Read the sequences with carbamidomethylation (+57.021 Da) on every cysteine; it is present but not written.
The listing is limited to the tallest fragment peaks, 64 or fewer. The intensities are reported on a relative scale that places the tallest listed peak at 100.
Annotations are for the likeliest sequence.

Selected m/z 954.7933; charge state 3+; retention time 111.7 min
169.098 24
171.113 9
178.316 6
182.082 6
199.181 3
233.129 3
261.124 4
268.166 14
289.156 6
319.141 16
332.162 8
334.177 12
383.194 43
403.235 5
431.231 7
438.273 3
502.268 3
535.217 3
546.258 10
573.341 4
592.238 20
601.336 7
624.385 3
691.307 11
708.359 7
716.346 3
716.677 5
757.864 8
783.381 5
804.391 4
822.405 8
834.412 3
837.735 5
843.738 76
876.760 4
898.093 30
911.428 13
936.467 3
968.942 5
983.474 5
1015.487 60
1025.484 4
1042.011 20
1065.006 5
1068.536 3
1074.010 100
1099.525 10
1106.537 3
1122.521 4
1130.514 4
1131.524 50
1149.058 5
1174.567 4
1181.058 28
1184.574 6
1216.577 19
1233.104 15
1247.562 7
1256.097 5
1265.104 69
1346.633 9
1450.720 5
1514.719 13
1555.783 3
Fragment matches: 182.082 -> y(1) +Y, 319.141 -> y(2) +H, 535.217 -> y(4) +SE, 592.238 -> y(5) +G, 691.307 -> y(6) +V, 804.391 -> y(7) +I, 1015.487 -> y(9) +PN, 1130.514 -> y(10) +D, 911.428 -> y(16)²⁺, 968.942 -> y(17)²⁺ +D, 1025.484 -> y(18)²⁺ +L, 1074.010 -> y(19)²⁺ +P, 1131.524 -> y(20)²⁺ +D, 1181.058 -> y(21)²⁺ +V, 1216.577 -> y(22)²⁺ +A, 1265.104 -> y(23)²⁺ +P, 843.738 -> y(23)³⁺, 1346.633 -> y(24)²⁺ +Y, 898.093 -> y(24)³⁺, 171.113 -> b(2) +GI, 334.177 -> b(3) +Y, 431.231 -> b(4) +P, 502.268 -> b(5) +A, 601.336 -> b(6) +V, 1042.011 -> y(19)-CH4SO²⁺, 1065.006 -> y(19)-H2O²⁺, 1099.525 -> y(20)-CH4SO²⁺, 1122.521 -> y(20)-H2O²⁺, 1149.058 -> y(21)-CH4SO²⁺, 1184.574 -> y(22)-CH4SO²⁺, 1233.104 -> y(23)-CH4SO²⁺, 1256.097 -> y(23)-H2O²⁺, 403.235 -> a(4), 573.341 -> a(6), 169.098 -> int(PA), 233.129 -> int(YP-CO), 261.124 -> int(YP), 268.166 -> int(PAV), 332.162 -> int(YPA), 383.194 -> int(PAVD)
Sequence: GIYPAVDPLDSTSRIM[Oxidation]DPNIVGSEHY
P(correct): 99%
Molecular formula: C125H192N32O43S
Mass error: +1.4 ppm
Matched intensity: 86%
Bond coverage: 17 of 25
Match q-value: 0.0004
From protein: ATP synthase F(1) complex subunit beta, mitochondrial (ATP5F1B, P06576)
Protein positions: 393-418
Organism: Homo sapiens

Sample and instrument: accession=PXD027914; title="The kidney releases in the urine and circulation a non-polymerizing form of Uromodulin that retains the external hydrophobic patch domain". Material from Homo sapiens was analysed. Recorded for this sample: method: Orbitrap Fusion Lumos, chymotrypsin digest, EThcD. Protease for the digest: chymotrypsin. MS2 fragmentation method: HCD.